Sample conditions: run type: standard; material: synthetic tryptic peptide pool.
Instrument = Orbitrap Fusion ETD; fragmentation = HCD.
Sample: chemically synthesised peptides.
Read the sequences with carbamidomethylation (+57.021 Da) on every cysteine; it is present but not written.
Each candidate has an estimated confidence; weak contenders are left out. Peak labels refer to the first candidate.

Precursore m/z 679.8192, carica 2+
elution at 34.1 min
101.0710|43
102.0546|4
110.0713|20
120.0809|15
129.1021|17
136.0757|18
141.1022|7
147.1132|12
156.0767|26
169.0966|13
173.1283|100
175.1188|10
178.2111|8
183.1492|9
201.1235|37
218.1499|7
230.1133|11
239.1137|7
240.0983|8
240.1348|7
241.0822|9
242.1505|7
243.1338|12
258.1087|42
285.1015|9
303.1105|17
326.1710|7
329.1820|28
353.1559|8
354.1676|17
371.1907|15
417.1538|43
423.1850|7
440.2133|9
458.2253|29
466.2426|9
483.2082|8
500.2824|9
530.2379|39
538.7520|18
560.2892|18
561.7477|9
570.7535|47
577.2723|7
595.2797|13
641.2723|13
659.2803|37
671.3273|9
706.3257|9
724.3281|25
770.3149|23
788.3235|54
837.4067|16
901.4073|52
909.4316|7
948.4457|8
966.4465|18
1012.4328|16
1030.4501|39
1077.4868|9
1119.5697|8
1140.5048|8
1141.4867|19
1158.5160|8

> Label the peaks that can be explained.
y1 +H	156.0767
y2 +M[+15.9949]	303.1105
y3 +N	417.1538
y4 +L	530.2379
y5 +E	659.2803
y6 +E	788.3235
y7 +L	901.4073
y8 +E	1030.4501
y9 +Q	1158.5160
b2 +SL	201.1235
b3 +Q	329.1820
b4 +E	458.2253
y2-CH4SO	239.1137
y2-H2O	285.1015
y3-CH4SO	353.1559
y4-CH4SO	466.2426
y5-CH4SO	595.2797
y5-H2O	641.2723
y6-CH4SO	724.3281
y6-H2O	770.3149
y7-CH4SO	837.4067
y8-CH4SO	966.4465
y8-H2O	1012.4328
y9-H2O	1140.5048
y9-NH3	1141.4867
y9-H2O(2+)	570.7535
b4-H2O	440.2133
a2	173.1283
int(QE-CO)	230.1133
int(QE-H2O)	240.0983
int(LQ)	242.1505
int(EL)	243.1338
int(QE)	258.1087
int(LQE)	371.1907
immonium Q	101.0710
immonium E	102.0546
immonium H	110.0713

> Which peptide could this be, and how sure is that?
SLQELEELNM[+15.9949]H
Posterior probability: 99%

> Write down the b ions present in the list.
b2, b3 and b4.

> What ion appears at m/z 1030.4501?
The ion y8 gives the peak at m/z 1030.4501; it corresponds to the last 8 residues (ELEELNMH), charge 1+.

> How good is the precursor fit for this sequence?
By calculation the m/z is 679.8165, which means an error of +4.0 ppm.

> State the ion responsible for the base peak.
Assignment for m/z 173.1283: a2, i.e. the first 2 residues (SL), charge 1+, minus CO.